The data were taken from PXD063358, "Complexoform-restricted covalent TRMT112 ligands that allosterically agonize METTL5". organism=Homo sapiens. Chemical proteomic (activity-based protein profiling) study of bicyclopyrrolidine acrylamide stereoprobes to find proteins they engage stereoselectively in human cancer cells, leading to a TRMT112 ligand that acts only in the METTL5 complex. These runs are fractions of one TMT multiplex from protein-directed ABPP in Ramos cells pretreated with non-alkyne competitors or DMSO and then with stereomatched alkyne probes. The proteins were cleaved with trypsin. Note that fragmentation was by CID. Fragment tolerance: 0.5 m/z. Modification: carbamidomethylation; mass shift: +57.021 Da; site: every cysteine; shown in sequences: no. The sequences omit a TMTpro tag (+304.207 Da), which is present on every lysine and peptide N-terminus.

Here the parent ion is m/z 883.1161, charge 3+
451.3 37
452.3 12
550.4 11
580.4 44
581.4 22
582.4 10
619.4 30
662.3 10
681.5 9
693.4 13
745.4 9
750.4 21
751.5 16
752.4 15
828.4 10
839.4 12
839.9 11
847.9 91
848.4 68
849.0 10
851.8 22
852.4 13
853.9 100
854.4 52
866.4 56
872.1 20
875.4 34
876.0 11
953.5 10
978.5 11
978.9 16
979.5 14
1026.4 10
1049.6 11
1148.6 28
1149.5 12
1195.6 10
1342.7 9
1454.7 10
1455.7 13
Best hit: EVGNM[Oxidation]TGTTEINSDQGLEK
How sure: fairly high
PTMs: oxidation on M5
Chemical formula: C97[13C]14H185N25[15N]4O42S
Monoisotopic mass: 2646.3304 Da
Mass error: -1.5 ppm
Intensity explained: 27%
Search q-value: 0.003
Species: Homo sapiens
Marked peaks: 451.3 [y1]; 452.3 [y1 M+1]; 580.4 [y2]; 581.4 [y2 M+1]; 693.4 [y3]; 750.4 [y4]; 828.4 [b13++]; 839.4 [y13-H2O++]; 848.4 [y13++]; 978.5 [b16++]